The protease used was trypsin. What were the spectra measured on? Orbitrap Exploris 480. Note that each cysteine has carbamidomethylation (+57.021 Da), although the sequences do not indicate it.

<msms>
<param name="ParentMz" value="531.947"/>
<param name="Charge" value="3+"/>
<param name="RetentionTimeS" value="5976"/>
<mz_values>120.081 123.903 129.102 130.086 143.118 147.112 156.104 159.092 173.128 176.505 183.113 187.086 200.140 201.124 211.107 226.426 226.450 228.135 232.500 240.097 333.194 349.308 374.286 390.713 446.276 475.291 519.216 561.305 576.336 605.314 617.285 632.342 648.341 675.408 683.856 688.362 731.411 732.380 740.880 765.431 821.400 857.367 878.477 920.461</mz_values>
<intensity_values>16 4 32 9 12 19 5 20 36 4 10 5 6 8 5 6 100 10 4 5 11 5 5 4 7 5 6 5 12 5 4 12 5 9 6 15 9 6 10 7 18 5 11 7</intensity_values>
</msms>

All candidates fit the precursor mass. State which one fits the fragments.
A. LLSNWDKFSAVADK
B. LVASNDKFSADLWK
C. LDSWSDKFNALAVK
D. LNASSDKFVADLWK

D, peptide LNASSDKFVADLWK. b and y ions matched to peaks: 2 for A, 6 for B, 2 for C and 11 for D.

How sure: 0.99
Fragment ions: y1 (147.112), y2 (333.194), y3 (446.276), y4 (561.305), y5 (632.342), y6 (731.411), y7 (878.477), y11 2+ (648.341), y12 2+ (683.856), y13 2+ (740.880), b2 (228.135), y1-H2O (129.102), y1-NH3 (130.086), b2-NH3 (211.107), a2 (200.140), immonium F (120.081), immonium W (159.092)